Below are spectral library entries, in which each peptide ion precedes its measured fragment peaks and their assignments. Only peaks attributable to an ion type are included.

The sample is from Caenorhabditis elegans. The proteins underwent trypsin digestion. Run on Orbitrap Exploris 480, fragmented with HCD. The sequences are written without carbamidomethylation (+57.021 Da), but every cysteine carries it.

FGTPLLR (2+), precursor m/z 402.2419
add_peak(120.080, 1000) "F immonium";
add_peak(158.092, 26) "y1-NH3";
add_peak(175.118, 199) "y1";
add_peak(177.102, 69) "a2";
add_peak(205.096, 332) "b2";
add_peak(249.673, 368) "y4^2";
add_peak(288.201, 72) "y2";
add_peak(291.190, 152) "y5-H2O^2";
add_peak(300.197, 39) "y5^2";
add_peak(306.143, 58) "b3";
add_peak(319.701, 204) "y6-H2O^2";
add_peak(393.235, 42) "precursor-H2O^2";
add_peak(481.313, 50) "y4-NH3";
add_peak(498.337, 818) "y4";
add_peak(599.385, 90) "y5";
add_peak(638.400, 148) "y6-H2O";
add_peak(656.406, 367) "y6"
Posterior probability: 98%

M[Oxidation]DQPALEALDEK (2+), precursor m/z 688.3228
add_peak(129.101, 402) "y1-H2O";
add_peak(130.085, 78) "y1-NH3";
add_peak(147.111, 170) "y1";
add_peak(199.069, 82) "b2-CH4SO";
add_peak(258.144, 131) "y2-H2O";
add_peak(263.068, 297) "b2";
add_peak(276.154, 92) "y2";
add_peak(327.127, 224) "b3-CH4SO";
add_peak(391.126, 522) "b3";
add_peak(391.182, 112) "y3";
add_peak(548.284, 124) "y10-H2O^2";
add_peak(575.294, 218) "y5";
add_peak(704.339, 176) "y6";
add_peak(817.414, 108) "y7";
add_peak(985.512, 1000) "y9";
add_peak(1096.534, 115) "y10-NH3"
Posterior probability: 99%